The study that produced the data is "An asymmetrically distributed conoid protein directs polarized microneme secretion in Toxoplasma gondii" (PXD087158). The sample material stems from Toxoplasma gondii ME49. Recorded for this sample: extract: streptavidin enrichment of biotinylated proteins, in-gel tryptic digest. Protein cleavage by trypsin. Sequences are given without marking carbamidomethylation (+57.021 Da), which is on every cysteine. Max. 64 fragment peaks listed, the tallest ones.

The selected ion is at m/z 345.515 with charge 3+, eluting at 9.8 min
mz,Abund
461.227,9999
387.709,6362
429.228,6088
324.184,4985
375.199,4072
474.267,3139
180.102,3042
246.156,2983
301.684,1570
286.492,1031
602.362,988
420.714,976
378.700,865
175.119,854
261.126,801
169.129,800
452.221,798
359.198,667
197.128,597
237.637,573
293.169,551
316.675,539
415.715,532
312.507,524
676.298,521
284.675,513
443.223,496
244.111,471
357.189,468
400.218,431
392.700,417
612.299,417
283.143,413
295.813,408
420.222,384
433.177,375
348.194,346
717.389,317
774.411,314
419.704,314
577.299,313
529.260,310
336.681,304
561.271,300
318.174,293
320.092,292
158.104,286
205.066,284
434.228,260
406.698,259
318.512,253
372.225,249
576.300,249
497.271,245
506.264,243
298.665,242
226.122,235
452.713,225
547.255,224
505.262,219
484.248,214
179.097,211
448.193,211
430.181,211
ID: LM[+15.9949]GDKVEAR - very strong
Modifications: oxidation on M2 | Formula: C42H75N13O15S | Intensity explained: 75% | Cleavages seen: 8 of 8 | Species: Toxoplasma gondii | Precursor neutral mass: 1033.523 Da | Order taken from the database: none
Annotated peaks:
y(1)	175.119
y(2)	246.156
y(3)	375.199
y(4)	474.267
y(4)(2+)	237.637
y(5)	602.362
y(5)(2+)	301.684
y(6)	717.389
y(6)(2+)	359.198
y(7)	774.411
y(7)(2+)	387.709
y(8)(2+)	461.227
b(2)	261.126
b(4)	433.177
b(5)	561.271
y(3)-18	357.189
y(3)-18(2+)	179.097
y(5)-17(2+)	293.169
y(7)-18(2+)	378.700
y(8)-64(2+)	429.228
y(8)-18(2+)	452.221
y(8)-17(2+)	452.713
b(2)-64	197.128
b(5)-64	497.271
parent-64(3+)	324.184
int M[+15.9949]G	205.066
int M[+15.9949]GD	320.092
int GDKV	400.218